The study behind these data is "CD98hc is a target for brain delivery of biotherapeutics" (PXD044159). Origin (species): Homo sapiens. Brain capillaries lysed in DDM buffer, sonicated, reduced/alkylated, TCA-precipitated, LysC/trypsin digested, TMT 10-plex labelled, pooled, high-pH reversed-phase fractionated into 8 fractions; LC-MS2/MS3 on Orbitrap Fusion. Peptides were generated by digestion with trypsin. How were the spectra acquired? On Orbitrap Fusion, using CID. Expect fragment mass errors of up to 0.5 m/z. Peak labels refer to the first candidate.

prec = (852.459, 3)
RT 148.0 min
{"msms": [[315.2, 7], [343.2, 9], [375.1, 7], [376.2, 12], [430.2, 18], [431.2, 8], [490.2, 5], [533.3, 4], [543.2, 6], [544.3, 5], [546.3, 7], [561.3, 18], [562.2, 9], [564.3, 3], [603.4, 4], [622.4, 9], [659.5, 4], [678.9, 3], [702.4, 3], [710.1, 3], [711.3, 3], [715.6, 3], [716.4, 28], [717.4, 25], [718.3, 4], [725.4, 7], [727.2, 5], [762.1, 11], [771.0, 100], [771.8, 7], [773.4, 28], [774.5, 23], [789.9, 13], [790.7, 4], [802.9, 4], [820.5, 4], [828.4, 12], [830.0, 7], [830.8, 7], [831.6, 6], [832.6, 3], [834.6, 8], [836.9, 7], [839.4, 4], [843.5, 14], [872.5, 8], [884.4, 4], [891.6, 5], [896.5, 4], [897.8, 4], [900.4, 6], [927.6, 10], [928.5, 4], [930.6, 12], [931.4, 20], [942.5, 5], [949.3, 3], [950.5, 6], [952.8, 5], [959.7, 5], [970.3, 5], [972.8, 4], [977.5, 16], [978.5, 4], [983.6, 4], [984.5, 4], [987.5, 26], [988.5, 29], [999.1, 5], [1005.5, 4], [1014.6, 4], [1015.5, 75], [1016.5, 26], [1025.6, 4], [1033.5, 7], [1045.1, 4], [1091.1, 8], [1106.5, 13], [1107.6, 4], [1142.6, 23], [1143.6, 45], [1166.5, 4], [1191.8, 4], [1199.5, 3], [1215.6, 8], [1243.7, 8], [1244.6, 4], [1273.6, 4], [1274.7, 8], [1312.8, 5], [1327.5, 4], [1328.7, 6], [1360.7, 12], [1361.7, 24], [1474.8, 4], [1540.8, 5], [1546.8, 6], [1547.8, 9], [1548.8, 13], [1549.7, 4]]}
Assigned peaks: y13 2+ at 771.0 | b7 at 1015.5 | b11-H2O 2+ at 716.4 | a7 at 987.5 | b7 iso1 at 1016.5 | y8 at 977.5 | y9 at 1106.5 | b12 2+ at 789.9 | y14 2+ at 828.4 | y13-H2O 2+ at 762.1 | b14 2+ at 927.6 | y10 2+ at 622.4 | b17 2+ at 1091.1 | y10 at 1243.7 | a6 at 872.5 | y3 at 375.1 | b3 at 546.3 | b16 2+ at 1033.5 | b11 2+ at 725.4 | b6 at 900.4 | y4 at 490.2 | b10 at 1312.8 | y13 at 1540.8 | b4 at 659.5 | y8 iso1 at 978.5 | y10 iso1 at 1244.6 | y9 iso1 at 1107.6 | y17 2+ at 1005.5 | y11 2+ at 678.9 | y6 at 702.4 | b9 at 1199.5
Suggested sequence: [+229.1629]-STQLQIDPSLHEFQLVDLSR
Match probability: 99%
Not ruled out: -
Molecular formula: C110[13C]4H184N29[15N]O36
Calculated monoisotopic mass: 2554.3594 Da
Matched intensity: 43%
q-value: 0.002
Taxon: Homo sapiens
Cleavage: one end was not made by the enzyme